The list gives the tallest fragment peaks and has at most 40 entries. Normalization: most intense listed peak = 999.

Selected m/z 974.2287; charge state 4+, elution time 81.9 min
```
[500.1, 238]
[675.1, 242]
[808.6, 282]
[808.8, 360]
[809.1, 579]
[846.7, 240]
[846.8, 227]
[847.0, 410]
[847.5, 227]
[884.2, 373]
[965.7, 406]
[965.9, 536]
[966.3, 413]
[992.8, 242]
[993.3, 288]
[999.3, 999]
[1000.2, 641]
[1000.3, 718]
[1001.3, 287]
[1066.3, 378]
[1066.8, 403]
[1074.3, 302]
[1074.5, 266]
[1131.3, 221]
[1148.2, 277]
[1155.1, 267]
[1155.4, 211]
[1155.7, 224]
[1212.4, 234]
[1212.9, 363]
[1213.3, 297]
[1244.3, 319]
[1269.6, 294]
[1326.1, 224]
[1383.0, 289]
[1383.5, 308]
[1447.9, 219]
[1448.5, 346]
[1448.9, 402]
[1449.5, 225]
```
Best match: [TMTpro]-ADNNFN[Deamidated]K[TMTpro]EQQN[Deamidated]AFYEILNMPNLNEEQR, very weak, 10% / [TMTpro]-ADN[Deamidated]NFNK[TMTpro]EQQN[Deamidated]AFYEILNMPNLNEEQR, very weak, 10% / [TMTpro]-ADNN[Deamidated]FNK[TMTpro]EQQN[Deamidated]AFYEILNMPNLNEEQR, very weak, 10% / [TMTpro]-ADN[Deamidated]NFN[Deamidated]K[TMTpro]EQQNAFYEILNMPNLNEEQR, very weak, 5%
These differ only in where the modification sits.
Precursor neutral mass: 3892.886 Da
Fragment annotation (first sequence):
675.1	y5
999.3	y8
1244.3	y10
993.3	b12++
1066.8	b13++
1148.2	b14++
1212.9	b15++
1269.6	b16++
1326.1	b17++
1383.0	b18++
1448.5	b19++
1000.2	y8 M+1

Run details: Species: Homo sapiens. Sample conditions: material: pluripotent stem cell chromatin; extract: anti-PCGF3+5 chromatin immunoprecipitation (RIME). Digested with trypsin. Fragmentation by CID; spectra measured on Orbitrap Fusion Lumos. Fragment masses are of low resolution, good to about 0.5 m/z.